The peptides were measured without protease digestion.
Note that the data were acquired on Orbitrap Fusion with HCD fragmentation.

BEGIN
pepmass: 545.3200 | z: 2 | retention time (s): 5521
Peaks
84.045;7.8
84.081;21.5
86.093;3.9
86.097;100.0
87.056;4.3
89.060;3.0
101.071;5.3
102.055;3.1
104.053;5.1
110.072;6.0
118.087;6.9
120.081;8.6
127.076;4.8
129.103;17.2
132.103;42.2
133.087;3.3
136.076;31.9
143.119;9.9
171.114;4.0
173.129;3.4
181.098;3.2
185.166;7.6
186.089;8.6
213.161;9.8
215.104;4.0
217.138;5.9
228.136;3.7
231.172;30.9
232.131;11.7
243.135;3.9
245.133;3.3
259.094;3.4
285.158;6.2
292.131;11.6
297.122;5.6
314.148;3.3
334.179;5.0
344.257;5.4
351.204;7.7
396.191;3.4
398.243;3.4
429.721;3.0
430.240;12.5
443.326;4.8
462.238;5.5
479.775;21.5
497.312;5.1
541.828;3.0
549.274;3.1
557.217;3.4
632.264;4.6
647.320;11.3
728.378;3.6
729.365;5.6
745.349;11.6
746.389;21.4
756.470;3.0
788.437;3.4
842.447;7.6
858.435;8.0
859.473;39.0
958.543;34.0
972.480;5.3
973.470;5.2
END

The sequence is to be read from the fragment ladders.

The precursor at m/z 545.3200, charge 2+, has a neutral mass of 1088.625 Da.

y series | from C-terminus | start H2O + H+ (19.018):
y1 132.103: +113.085 = L/I
y2 231.172: +99.069 = V
y3 344.257: +113.085 = L/I
y4 443.326: +99.069 = V
y? 756.470: +313.144 = an unassigned stretch
Delta (MH+ - last y): 333.16 = a gap that could be F + W

b series, N-terminal end first, starting from the mass of a proton (1.007):
b2 171.114: +170.107 = a gap that could be A + V, or G + L/I
b3 334.179: +163.065 = Y
b4 462.238: +128.059 = Q
b6 647.320: +185.082 = a gap that could be A + N, or G + Q
b7 746.389: +99.069 = V
b8 859.473: +113.084 = L/I
b9 958.543: +99.070 = V
What is left from the last b ion to MH+ less water: 113.08 = L/I

Reading, N- to C-terminus: (170.107 Da)YQ(185.082 Da)VLVL (unresolved stretches are given as masses). Leu and Ile weigh the same, so both are written L.

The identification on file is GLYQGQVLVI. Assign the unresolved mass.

170.107 = GL (calculated 170.106)
185.082 = GQ (calculated 185.080)
The peptide's calculated mass is 1088.623 Da.

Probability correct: 99%
Fragment assignments: imm. Q-NH3 84.05; imm. L/I 86.10; imm. Q 101.07; y1 132.10; imm. Y 136.08; a2 143.12; b2 171.11; QG internal 186.09; y2-H2O 213.16; QV internal 228.14; y2 231.17; GQV internal 285.16; YQ internal 292.13; QGQ internal 314.15; b3 334.18; y3 344.26; GQVL internal 398.24; y4 443.33; b4 462.24; b6 647.32; b7-H2O 728.38; b7-NH3 729.37; b7 746.39; y7 756.47; b8-NH3 842.45; b8 859.47; b9 958.54
Probable co-eluting peptide: MLEEELLNV [z=2] - y1 118.09; y2 232.13; b2 245.13; b5 632.26; b6 745.35; b7 858.44; b8 972.48